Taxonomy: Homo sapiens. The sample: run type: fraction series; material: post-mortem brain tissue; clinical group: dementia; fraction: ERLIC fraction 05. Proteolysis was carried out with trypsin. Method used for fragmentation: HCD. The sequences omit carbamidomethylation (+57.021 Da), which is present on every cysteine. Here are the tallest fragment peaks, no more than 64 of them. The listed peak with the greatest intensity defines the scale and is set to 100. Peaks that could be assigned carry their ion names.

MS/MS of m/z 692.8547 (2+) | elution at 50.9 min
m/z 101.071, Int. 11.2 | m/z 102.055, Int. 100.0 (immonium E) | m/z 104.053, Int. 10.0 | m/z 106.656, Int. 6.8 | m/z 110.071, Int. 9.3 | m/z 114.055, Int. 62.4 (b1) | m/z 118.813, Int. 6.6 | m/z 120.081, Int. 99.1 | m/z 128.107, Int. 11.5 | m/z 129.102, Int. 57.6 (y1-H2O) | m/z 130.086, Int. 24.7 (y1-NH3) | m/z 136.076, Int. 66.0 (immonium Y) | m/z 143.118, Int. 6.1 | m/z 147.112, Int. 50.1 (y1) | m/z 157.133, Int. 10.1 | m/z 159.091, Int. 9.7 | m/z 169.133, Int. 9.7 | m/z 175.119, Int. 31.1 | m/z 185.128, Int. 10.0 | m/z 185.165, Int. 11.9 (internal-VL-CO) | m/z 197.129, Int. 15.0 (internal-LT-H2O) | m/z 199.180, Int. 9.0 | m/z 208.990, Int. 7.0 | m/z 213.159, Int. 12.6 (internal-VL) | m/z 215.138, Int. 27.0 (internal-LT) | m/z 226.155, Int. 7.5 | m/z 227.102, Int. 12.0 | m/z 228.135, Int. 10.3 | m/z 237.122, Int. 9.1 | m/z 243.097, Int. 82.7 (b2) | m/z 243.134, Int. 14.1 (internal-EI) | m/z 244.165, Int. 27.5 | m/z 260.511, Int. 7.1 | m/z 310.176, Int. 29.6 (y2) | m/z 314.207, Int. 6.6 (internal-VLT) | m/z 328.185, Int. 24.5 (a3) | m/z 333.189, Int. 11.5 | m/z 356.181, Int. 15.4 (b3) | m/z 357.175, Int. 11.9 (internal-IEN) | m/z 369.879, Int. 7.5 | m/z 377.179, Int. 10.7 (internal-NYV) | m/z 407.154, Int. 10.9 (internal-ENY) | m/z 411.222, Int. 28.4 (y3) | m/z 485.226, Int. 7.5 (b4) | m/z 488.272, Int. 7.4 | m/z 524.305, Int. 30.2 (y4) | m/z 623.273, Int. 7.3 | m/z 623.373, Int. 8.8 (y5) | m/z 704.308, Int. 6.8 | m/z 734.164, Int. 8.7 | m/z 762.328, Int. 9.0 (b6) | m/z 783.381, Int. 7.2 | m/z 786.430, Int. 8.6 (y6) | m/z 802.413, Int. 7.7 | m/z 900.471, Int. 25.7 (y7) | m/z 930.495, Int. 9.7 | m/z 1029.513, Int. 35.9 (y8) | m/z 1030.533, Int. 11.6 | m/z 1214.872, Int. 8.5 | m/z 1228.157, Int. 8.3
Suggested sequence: [+42.0106]-AEIENYVLTYK
Probability: 99%
Also possible: none
PTMs: acetylation on the N-terminus; Formula: C64H97N13O21; Explained intensity: 65%; Bond coverage: 10 of 10; Source protein: Tenascin-R (TNR, Q92752); Position in protein: 1066-1076; Organism: Homo sapiens; Measured neutral mass: 1383.695 Da; Residues whose order the peaks leave open: none